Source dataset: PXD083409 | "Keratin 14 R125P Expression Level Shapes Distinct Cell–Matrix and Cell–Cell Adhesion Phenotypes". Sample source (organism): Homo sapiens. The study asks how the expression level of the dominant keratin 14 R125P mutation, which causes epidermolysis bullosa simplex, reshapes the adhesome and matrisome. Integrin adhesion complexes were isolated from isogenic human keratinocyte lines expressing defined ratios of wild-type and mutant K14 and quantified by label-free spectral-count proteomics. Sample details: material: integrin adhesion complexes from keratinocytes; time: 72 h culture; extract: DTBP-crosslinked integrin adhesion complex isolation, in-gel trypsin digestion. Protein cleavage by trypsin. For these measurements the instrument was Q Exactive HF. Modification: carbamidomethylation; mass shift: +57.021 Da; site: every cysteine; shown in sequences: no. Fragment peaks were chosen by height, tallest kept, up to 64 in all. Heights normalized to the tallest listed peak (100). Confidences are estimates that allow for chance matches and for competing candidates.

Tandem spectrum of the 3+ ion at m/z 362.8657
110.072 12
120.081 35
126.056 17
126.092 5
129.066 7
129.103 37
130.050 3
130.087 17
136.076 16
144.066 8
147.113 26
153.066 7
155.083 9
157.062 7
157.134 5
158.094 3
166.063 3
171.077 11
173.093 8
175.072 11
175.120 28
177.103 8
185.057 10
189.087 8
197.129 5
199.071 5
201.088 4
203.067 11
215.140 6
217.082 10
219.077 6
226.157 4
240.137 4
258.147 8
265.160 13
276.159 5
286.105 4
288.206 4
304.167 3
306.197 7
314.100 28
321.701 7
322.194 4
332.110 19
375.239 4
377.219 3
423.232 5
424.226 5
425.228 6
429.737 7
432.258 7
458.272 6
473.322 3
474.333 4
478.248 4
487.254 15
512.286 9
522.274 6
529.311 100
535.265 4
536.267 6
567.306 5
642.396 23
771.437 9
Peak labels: 175.120 -> y1 +R, 432.258 -> y3 +KE, 529.311 -> y4 +P, 265.160 -> y4²⁺, 642.396 -> y5 +L, 321.701 -> y5²⁺, 771.437 -> y6 +E, 429.737 -> y7²⁺ +S, 487.254 -> y8²⁺ +N[Deamidated], 158.094 -> y1-NH3, 512.286 -> y4-NH3, 377.219 -> y6-H2O²⁺, 478.248 -> y8-H2O²⁺, 314.100 -> int(N[Deamidated]SE-H2O), 332.110 -> int(N[Deamidated]SE)
Best hit: LN[Deamidated]SELPKER - 0.99
Mods: deamidation on N2 | Intensity explained: 40% | Bonds covered: 7 of 8 | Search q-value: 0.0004 | Source protein: Laminin subunit alpha-3 (LAMA3, Q16787) | Measured neutral mass: 1085.575 Da